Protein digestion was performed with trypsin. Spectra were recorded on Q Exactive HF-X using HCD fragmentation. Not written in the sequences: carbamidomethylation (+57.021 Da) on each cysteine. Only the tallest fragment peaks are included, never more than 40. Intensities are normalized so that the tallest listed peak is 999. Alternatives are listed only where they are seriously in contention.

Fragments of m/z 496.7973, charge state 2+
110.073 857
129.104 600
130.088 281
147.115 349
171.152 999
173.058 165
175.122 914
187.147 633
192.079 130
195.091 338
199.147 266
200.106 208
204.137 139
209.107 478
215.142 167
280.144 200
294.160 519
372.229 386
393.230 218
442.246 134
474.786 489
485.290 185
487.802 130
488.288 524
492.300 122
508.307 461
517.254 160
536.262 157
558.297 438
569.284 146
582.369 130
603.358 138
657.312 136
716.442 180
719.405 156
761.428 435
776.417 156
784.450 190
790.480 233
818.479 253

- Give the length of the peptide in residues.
  8 residues long.

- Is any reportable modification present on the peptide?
  No, none to report.

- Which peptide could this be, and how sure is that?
  1. TINRPHVR, probable, 95%

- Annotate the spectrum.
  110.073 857 imm. H
129.104 600 ?
130.088 281 ?
147.115 349 ?
171.152 999 ?
173.058 165 ?
175.122 914 y1
187.147 633 a2
192.079 130 ?
195.091 338 ?
199.147 266 ?
200.106 208 ?
204.137 139 ?
209.107 478 ?
215.142 167 b2
280.144 200 ?
294.160 519 ?
372.229 386 ?
393.230 218 ?
442.246 134 ?
474.786 489 ?
485.290 185 b4
487.802 130 ?
488.288 524 prec-NH3^2+
492.300 122 ?
508.307 461 y4
517.254 160 ?
536.262 157 ?
558.297 438 ?
569.284 146 ?
582.369 130 ?
603.358 138 ?
657.312 136 ?
716.442 180 ?
719.405 156 b6
761.428 435 y6-NH3
776.417 156 ?
784.450 190 ?
790.480 233 a7
818.479 253 b7